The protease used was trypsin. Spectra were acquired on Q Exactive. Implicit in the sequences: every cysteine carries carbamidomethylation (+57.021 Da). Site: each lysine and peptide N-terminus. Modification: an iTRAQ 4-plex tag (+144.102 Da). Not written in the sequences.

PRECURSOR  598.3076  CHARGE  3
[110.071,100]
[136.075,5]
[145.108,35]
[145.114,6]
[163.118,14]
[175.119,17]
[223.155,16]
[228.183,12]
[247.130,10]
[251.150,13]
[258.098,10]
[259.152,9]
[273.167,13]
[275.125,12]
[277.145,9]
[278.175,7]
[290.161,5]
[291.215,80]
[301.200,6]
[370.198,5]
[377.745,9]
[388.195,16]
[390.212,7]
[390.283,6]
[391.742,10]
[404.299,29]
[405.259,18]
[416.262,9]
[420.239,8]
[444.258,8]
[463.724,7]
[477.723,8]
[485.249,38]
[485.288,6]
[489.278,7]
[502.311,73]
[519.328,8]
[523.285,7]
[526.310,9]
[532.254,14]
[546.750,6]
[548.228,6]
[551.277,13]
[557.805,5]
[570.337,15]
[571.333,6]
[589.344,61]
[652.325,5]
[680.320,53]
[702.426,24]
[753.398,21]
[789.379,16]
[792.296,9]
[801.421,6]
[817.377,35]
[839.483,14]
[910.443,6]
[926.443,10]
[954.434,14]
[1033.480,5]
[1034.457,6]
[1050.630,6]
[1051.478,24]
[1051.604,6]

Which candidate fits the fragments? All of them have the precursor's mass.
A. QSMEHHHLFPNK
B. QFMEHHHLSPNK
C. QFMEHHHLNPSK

Option: B; peptide: QFMEHHHLSPNK. b and y ions matched: 4 for A, 13 for B and 11 for C.

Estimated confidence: 99%
Marked peaks:
ion	m/z
imm H	110.071
y1	291.215
y3	502.311
y4	589.344
b4	680.320
b5	817.377
whole tag	145.108
y5	702.426
y2	405.259
internal HL-CO	223.155
a5	789.379
y6	839.483
b6	954.434
b1	273.167
internal HL	251.150
b3	551.277
internal HH	275.125
a6	926.443
internal HH-CO	247.130
b6^2	477.723
b2	420.239
a3	523.285
y4-H2O	571.333
y3-NH3	485.288
a4	652.325